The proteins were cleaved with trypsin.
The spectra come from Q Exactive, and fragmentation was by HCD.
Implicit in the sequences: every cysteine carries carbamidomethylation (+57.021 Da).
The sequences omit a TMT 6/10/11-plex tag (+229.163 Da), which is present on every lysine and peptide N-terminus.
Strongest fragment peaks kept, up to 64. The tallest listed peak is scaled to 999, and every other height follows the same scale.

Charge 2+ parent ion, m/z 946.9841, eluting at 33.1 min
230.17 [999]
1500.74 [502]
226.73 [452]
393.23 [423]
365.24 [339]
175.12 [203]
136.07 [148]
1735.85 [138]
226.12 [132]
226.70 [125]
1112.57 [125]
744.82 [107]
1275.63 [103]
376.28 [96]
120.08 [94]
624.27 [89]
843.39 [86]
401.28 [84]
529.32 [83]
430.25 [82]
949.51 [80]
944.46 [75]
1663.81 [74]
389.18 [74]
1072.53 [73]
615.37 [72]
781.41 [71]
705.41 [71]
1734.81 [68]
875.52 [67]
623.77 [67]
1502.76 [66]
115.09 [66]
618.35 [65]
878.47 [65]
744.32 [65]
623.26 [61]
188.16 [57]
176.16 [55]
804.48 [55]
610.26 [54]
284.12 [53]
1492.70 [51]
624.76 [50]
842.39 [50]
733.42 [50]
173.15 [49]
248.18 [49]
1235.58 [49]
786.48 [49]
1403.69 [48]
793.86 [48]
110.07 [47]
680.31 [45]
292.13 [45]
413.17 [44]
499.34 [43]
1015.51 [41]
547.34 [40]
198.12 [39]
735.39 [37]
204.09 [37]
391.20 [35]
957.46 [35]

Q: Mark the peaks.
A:
mz,ion
175.12,y1
401.28,y3
878.47,y7
949.51,y8
1112.57,y9
1275.63,y10
1403.69,y11
1500.74,y12
393.23,b1
618.35,b3
781.41,b4
944.46,b5
1015.51,b6
1072.53,b7
1235.58,b8
1492.70,b10
365.24,a1
292.13,internal YAG
389.18,internal PQY
680.31,internal PQYYAG
136.07,Y immonium
230.17,intact tag

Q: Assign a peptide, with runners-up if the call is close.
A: YPQYYAGYQELLR [99%]

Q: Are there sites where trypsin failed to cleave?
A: Count: 0.

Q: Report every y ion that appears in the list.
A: y1, y3, y7, y8, y9, y10, y11 and y12.

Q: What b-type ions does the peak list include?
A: b1, b3, b4, b5, b6, b7, b8 and b10.